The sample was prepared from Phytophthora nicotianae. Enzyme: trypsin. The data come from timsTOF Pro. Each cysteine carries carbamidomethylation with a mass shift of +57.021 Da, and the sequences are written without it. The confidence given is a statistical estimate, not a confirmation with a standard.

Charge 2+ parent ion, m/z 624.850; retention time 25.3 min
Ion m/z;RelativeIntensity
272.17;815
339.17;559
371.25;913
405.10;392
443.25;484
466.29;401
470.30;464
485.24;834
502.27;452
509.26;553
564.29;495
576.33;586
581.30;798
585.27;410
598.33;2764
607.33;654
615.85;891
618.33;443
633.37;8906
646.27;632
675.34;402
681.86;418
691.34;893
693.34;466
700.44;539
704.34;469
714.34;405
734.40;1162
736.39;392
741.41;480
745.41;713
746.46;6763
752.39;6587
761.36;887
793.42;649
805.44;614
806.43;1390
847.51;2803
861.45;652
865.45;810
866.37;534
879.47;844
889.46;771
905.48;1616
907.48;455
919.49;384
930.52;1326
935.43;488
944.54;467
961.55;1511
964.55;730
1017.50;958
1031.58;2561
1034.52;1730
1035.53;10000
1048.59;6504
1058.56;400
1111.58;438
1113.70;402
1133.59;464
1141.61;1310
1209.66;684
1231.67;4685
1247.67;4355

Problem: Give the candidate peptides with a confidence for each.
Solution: SISNTIYVVPR
Est. probability: 99%

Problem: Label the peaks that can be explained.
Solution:
y2 272.17
y5 633.37
y6 746.46
y7 847.51
y8 961.55
y9 1048.59
b5-H2O 485.24
b6-H2O 598.33
b8-NH3 861.45
precursor-H2O^2 615.85

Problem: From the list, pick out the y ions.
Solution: y2, y5, y6, y7, y8 and y9.

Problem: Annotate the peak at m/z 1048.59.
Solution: Identity of m/z 1048.59: y9 - the last 9 residues (SNTIYVVPR), charge 1+.

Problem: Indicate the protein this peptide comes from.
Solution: 26S proteasome non-ATPase regulatory subunit 11 (AM587_10015080, W2LL36), residues 219 to 229 (other genes whose proteins hold it: 2).

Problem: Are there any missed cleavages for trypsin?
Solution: There are none.